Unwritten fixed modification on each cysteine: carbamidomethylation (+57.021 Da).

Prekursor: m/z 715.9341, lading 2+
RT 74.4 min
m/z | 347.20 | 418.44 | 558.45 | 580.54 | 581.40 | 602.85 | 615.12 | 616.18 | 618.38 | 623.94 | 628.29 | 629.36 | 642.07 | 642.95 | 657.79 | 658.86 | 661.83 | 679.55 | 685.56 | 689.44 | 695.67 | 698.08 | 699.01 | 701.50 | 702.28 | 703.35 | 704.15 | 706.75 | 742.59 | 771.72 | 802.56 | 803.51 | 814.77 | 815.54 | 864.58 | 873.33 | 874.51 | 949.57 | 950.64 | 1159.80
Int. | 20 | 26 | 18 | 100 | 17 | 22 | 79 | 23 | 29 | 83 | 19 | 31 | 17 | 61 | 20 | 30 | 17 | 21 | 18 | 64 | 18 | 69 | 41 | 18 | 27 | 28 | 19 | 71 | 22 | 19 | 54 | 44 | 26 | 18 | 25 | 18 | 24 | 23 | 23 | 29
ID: ALSPLFIASLAATR, 99%
PTMs: none
Formula: C66H111N17O18
Calculated monoisotopic mass: 1429.8293 Da
Precursor error: +17.0 ppm
Observed mass: 1429.854 Da
Fragment annotation: 347.20: y3 | 418.44: y4 | 580.54: y11²⁺ | 618.38: y6 | 623.94: y12²⁺ | 629.36: b6 | 689.44: y7 | 706.75: parent-H2O²⁺ | 742.59: b7 | 802.56: y8 | 949.57: y9 | 1159.80: y11

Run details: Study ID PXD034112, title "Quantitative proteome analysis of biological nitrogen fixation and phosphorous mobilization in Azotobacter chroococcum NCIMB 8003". Protease: trypsin. Spectra from Orbitrap Fusion, fragmentation method CID. Fragment masses are of low resolution, good to about 0.5 m/z.